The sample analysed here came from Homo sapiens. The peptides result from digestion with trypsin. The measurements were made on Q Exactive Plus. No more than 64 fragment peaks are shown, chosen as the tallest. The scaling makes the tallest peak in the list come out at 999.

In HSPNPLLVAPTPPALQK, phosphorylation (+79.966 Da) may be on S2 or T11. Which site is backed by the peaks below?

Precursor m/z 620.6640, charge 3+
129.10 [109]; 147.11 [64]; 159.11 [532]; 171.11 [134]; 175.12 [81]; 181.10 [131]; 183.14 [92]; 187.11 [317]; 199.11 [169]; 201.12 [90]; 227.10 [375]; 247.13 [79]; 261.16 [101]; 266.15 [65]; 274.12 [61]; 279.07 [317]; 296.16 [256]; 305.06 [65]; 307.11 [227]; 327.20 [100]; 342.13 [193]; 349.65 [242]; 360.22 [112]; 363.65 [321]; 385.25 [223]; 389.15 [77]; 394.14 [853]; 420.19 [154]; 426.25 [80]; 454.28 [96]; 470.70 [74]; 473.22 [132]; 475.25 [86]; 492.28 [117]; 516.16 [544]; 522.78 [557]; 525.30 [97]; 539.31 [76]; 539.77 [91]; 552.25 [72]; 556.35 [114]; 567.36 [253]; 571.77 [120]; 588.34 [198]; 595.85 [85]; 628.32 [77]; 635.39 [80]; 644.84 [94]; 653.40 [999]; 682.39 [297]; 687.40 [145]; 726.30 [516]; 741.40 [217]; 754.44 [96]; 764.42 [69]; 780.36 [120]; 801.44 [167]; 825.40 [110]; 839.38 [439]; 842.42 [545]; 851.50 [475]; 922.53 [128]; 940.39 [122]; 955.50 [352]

The modification resides on S2; written in full, HS[Phospho]PNPLLVAPTPPALQK. For b4 at 516.16, b6 at 726.30 and y8 at 851.50, S2 gives a match and placement on T11 gives none.

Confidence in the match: 99%
Annotated peaks:
653.40  y6
516.16  b4
726.30  b6
851.50  y8
839.38  b7
363.65  b6^2
296.16  internal PTP
307.11  b5^2
741.40  b7-98
420.19  b7^2
922.53  y9
129.10  y1-18
327.20  y6^2
754.44  y7
426.25  y8^2
628.32  b6-98
266.15  internal PPA
305.06  b2
147.11  y1